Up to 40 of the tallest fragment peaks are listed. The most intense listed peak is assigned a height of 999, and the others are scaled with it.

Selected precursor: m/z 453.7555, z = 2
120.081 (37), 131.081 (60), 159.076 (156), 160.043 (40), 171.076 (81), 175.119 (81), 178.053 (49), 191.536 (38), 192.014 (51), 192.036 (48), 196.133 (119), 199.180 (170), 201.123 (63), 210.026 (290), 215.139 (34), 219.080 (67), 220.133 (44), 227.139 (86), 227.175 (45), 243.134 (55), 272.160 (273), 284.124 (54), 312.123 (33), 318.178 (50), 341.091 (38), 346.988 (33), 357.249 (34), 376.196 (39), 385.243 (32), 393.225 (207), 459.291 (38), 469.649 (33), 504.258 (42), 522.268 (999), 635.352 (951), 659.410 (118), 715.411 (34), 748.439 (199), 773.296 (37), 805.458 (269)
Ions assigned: 175.119 y1; 393.225 y3; 522.268 y4; 635.352 y5; 318.178 y5++; 748.439 y6; 805.458 y7; 159.076 b2; 272.160 b3; 385.243 b4; 376.196 y3-NH3; 504.258 y4-H2O; 131.081 a2; 357.249 a4; 199.180 internal LI-CO; 215.139 internal IE-CO; 227.175 internal LI; 243.134 internal IE; 120.081 imm F
Leading candidate: TGLIEFAR (99%)
Modifications: none
Calculated mass: 905.4971 Da
Precursor mass error: -0.7 ppm
Bonds covered: 6 of 7
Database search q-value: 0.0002
Neutral mass: 905.496 Da
Residues the ladder does not order: F6-A7

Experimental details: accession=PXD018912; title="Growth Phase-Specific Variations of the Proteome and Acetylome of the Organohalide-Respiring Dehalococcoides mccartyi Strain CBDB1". The sample under study is from Dehalococcoides mccartyi CBDB1. Protein digestion was performed with trypsin.